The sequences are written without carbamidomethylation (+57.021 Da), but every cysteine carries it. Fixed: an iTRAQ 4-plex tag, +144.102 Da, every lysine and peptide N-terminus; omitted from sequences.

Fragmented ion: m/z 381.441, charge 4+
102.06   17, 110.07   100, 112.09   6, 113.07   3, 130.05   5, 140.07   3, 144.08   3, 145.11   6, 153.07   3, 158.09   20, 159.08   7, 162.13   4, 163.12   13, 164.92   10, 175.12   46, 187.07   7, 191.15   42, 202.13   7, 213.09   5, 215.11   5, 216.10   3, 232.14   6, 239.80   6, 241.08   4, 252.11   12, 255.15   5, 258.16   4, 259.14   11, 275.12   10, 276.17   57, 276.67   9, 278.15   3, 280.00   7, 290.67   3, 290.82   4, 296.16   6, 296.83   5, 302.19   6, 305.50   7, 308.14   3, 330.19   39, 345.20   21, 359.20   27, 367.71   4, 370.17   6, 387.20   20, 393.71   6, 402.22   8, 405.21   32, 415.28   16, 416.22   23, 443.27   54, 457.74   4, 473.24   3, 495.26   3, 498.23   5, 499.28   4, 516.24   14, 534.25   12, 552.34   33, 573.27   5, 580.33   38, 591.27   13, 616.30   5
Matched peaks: 175.12 = y1 +R, 276.17 = y2 +T, 405.21 = y3 +E, 534.25 = y4 +E, 591.27 = y5 +G, 202.13 = b1 +G, 330.19 = b2 +Q, 443.27 = b3 +L, 580.33 = b4 +H, 290.67 = b4^2, 359.20 = b5^2 +H, 239.80 = b5^3, 416.22 = b6^2 +N, 495.26 = b8^2 +TG, 158.09 = y1-17, 258.16 = y2-18, 259.14 = y2-17, 387.20 = y3-18, 516.24 = y4-18, 573.27 = y5-18, 457.74 = b7-18^2, 302.19 = a2, 415.28 = a3, 552.34 = a4, 159.08 = internal-TG, 187.07 = internal-GE, 216.10 = internal-NT, 252.11 = internal-HN, 275.12 = internal-HH, 102.06 = imm(E), 110.07 = imm(H), 112.09 = imm(R-17), 145.11 = cleaved tag
First choice: GQLHHNTGEETR
Assignment confidence: 99%
Mods: only the fixed ones
Matched intensity: 75%
Cleavages seen: 11 of 11

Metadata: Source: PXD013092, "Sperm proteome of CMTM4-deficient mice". The biological source of the sample is Mus musculus. Cmtm4 knockout mice made by CRISPR-Cas9 show male infertility. Sperm proteins from pooled knockout and wild-type mice were compared by iTRAQ-labelled quantitative proteomics. Experimental condition: material: sperm; itraq mix: Cmtm4 knockout and wild type. Digestion protease: trypsin. Data acquired on Q Exactive.